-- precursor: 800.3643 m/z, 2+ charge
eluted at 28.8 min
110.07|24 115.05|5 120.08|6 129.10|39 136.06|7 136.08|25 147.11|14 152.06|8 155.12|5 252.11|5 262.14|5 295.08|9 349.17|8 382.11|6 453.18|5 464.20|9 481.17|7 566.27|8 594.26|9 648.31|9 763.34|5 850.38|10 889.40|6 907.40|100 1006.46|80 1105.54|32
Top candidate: LSM[Oxidation]M[Oxidation]VVGSDALDSDK (very high)
Chemical formula: C64H110N16O27S2
Precursor error: -1.7 ppm
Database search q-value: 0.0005
Observed mass: 1598.714 Da
Marked peaks:
y1: 147.11
y2: 262.14
y3: 349.17
y4: 464.20
y6: 648.31
y7: 763.34
y8: 850.38
y9: 907.40
y10: 1006.46
y11: 1105.54
b5: 594.26
y1-H2O: 129.10
y9-H2O: 889.40
a5: 566.27
M[Oxidation]M[Oxidation] internal: 295.08
SM[Oxidation]M[Oxidation] internal: 382.11
SM[Oxidation]M[Oxidation]V internal: 481.17

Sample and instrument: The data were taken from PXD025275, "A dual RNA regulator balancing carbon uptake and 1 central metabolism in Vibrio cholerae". This sample is of Vibrio cholerae O1 biovar El Tor str. N16961 origin. Recorded for this sample: material: cell lysate immunoprecipitate; genotype: wild type with SPA-tagged vcdP over-expression plasmid; treatment: anti-FLAG pull-down; medium: LB; time: mid-log phase. Proteins were digested with trypsin. Precursors were fragmented using HCD; instrument: Q Exactive Plus.